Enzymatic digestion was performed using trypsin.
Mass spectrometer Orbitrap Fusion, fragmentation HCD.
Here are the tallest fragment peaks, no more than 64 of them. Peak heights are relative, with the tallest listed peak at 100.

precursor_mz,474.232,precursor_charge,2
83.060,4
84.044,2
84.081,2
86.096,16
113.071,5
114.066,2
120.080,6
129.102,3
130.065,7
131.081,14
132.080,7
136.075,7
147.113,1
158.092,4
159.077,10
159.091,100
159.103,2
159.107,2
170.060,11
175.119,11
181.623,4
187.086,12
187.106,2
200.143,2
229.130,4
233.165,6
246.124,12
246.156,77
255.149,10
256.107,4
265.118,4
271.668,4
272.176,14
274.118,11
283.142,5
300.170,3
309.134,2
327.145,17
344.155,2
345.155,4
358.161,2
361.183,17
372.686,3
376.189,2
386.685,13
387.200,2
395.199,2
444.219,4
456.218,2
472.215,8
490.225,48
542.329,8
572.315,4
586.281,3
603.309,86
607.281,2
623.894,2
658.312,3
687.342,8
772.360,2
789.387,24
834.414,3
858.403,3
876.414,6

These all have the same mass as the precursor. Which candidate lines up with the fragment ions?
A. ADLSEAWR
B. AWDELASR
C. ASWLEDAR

ASWLEDAR, labeled C. Matching the b and y ions to the spectrum gives 2 for A, 2 for B and 10 for C.

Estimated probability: 0.99
Ion assignments: E-H2O immonium 84.044 | L/I immonium 86.096 | a(2)+ 131.081 | y(1)-NH3+ 158.092 | b(2)+ 159.077 | W immonium 159.091 | y(1)+ 175.119 | y(2)-NH3+ 229.130 | int SW-CO 246.124 | y(2)+ 246.156 | int SW-H2O 256.107 | int WL-CO 272.176 | int SW 274.118 | int WL 300.170 | b(3)-H2O+ 327.145 | y(3)-NH3+ 344.155 | b(3)+ 345.155 | int LED 358.161 | y(3)+ 361.183 | y(6)-NH3++ 386.685 | int SWL 387.200 | y(6)++ 395.199 | y(4)-H2O+ 472.215 | y(4)+ 490.225 | y(5)-NH3+ 586.281 | y(5)+ 603.309 | y(6)-NH3+ 772.360 | y(6)+ 789.387 | y(7)-H2O+ 858.403 | y(7)+ 876.414